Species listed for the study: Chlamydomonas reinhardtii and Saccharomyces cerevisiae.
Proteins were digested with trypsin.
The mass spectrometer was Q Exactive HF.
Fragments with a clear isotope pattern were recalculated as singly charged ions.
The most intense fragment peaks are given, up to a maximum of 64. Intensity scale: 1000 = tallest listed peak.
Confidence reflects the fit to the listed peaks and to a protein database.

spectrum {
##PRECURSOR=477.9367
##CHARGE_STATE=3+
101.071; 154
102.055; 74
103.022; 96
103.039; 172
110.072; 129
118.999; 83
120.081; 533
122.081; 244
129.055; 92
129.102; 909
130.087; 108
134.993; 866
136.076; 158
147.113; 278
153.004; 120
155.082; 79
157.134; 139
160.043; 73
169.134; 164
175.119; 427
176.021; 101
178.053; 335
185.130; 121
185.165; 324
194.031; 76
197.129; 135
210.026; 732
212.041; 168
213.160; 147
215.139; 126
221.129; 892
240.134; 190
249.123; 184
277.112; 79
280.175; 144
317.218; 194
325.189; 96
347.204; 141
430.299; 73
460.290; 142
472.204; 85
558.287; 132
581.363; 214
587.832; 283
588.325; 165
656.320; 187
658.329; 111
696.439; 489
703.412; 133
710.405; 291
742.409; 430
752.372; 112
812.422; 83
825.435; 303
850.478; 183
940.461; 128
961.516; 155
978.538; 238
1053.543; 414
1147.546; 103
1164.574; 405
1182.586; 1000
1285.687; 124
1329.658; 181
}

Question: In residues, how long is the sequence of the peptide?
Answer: 12 residues.

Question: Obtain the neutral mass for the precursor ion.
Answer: Mass (neutral) 1430.788 Da, computed as (m/z − 1.00728) × 3.

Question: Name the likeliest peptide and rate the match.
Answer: KEPVQFDKITAR, probability 99%

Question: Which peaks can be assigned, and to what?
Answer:
101.071  Imm-Q
102.055  Imm-E
120.081  Imm-F
175.119  y1
240.134  b2-H2O
347.204  y3
460.290  y4
587.832  y10 2+
703.412  y6
850.478  y7
961.516  y8-NH3
978.538  y8
1285.687  y11-H2O

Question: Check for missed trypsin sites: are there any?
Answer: 2 altogether: after K1 and K8.